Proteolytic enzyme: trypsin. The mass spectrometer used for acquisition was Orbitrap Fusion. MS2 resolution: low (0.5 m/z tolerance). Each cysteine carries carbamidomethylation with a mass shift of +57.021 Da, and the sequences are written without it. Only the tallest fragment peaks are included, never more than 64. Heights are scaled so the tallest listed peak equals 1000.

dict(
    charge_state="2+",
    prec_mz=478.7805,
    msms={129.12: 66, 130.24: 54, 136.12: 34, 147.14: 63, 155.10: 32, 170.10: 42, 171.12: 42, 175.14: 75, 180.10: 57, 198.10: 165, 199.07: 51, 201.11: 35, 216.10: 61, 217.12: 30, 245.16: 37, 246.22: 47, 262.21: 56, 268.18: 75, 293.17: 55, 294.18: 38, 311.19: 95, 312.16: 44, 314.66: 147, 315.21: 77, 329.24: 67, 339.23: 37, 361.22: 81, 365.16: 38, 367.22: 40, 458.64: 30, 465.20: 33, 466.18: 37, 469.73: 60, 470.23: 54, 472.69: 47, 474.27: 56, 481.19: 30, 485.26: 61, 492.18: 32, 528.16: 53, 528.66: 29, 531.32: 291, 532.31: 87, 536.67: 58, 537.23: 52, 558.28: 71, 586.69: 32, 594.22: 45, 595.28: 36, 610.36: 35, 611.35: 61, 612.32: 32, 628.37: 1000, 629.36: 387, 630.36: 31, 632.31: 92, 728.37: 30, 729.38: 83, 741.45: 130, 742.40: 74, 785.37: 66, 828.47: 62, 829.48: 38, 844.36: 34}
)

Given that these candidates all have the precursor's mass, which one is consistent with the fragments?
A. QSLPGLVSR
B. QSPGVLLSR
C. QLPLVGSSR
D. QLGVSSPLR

Candidate A.

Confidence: 0.99
Explained peaks:
mz,ion
175.14,y1
262.21,y2
361.22,y3
474.27,y4
531.32,y5
628.37,y6
314.66,y6 2+
741.45,y7
828.47,y8
216.10,b2
329.24,b3
245.16,y2-NH3
610.36,y6-H2O
611.35,y6-NH3
198.10,b2-H2O
311.19,b3-H2O
465.20,b5-H2O
466.18,b5-NH3
532.31,y5 iso1
612.32,y6-NH3 iso1
629.36,y6 iso1
742.40,y7 iso1
829.48,y8 iso1